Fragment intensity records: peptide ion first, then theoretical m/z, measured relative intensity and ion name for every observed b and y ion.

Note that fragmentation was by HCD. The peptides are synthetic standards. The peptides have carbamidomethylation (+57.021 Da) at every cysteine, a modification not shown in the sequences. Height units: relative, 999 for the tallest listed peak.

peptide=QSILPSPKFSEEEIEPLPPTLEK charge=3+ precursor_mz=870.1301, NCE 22
329.182; 89 "b3"
442.266; 199 "b4"
447.768; 279 "y8++"
512.290; 65 "y9++"
672.346; 133 "b12++"
684.393; 341 "y6"
736.867; 231 "b13++"
793.409; 225 "b14++"
857.930; 696 "b15++"
894.529; 999 "y8"
906.457; 105 "b16++"
962.999; 127 "b17++"
1023.572; 290 "y9"
1084.062; 373 "y19++"
1136.656; 81 "y10"
1140.604; 47 "y20++"
1472.727; 77 "b13"

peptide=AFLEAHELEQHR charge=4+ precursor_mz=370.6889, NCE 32
156.593; 56 "y2++"
175.119; 582 "y1"
219.113; 117 "b2"
220.622; 17 "y3++"
312.178; 263 "y2"
316.826; 40 "y7+++"
340.505; 28 "y8+++"
341.685; 25 "y5++"
406.206; 28 "y6++"
440.236; 388 "y3"
474.736; 731 "y7++"
510.254; 242 "y8++"
569.279; 467 "y4"
574.776; 154 "y9++"
631.318; 63 "y10++"
682.363; 824 "y5"
811.406; 999 "y6"
948.465; 99 "y7"
1019.502; 34 "y8"

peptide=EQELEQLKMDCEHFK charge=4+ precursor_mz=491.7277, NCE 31
147.113; 533 "y1"
258.108; 238 "b2"
294.181; 318 "y2"
360.660; 105 "y5++"
418.174; 85 "y6++"
431.240; 257 "y3"
445.878; 61 "y10+++"
483.694; 232 "y7++"
526.587; 98 "y12+++"
547.742; 799 "y8++"
560.283; 78 "y4"
604.284; 984 "y9++"
668.313; 409 "y10++"
720.313; 273 "y5"
732.834; 999 "y11++"
789.376; 86 "y12++"
835.340; 218 "y6"
966.381; 354 "y7"

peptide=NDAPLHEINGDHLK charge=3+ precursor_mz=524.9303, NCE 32
147.113; 109 "y1"
230.077; 547 "b2"
260.197; 123 "y2"
285.156; 19 "y5++"
301.114; 192 "b3"
324.659; 11 "b6++"
342.177; 37 "y6++"
389.180; 9 "b7++"
397.256; 243 "y3"
398.167; 9 "b4"
398.719; 13 "y7++"
445.722; 11 "b8++"
463.241; 9 "y8++"
512.283; 32 "y4"
531.770; 814 "y9++"
569.304; 189 "y5"
588.312; 198 "y10++"
636.838; 999 "y11++"
648.310; 30 "b6"
657.297; 15 "b12++"
672.357; 489 "y12++"
683.347; 342 "y6"
713.839; 9 "b13++"
729.870; 173 "y13++"
777.353; 19 "b7"
796.431; 203 "y7"
890.437; 16 "b8"
925.474; 255 "y8"
1062.533; 145 "y9"
1175.617; 38 "y10"

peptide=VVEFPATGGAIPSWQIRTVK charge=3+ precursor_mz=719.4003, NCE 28
147.113; 36 "y1"
159.090; 12 "imm W"
199.144; 357 "b2"
328.187; 371 "b3"
475.255; 79 "b4"
557.822; 41 "y9++"
616.414; 14 "y5"
678.393; 16 "y12++"
706.904; 79 "y13++"
744.473; 14 "y6"
757.428; 117 "y14++"
792.946; 87 "y15++"
841.473; 999 "y16++"
858.436; 24 "b9"
915.007; 228 "y17++"
979.528; 316 "y18++"
1029.062; 26 "y19++"
1114.637; 207 "y9"
1227.721; 14 "y10"
1412.801; 14 "y13"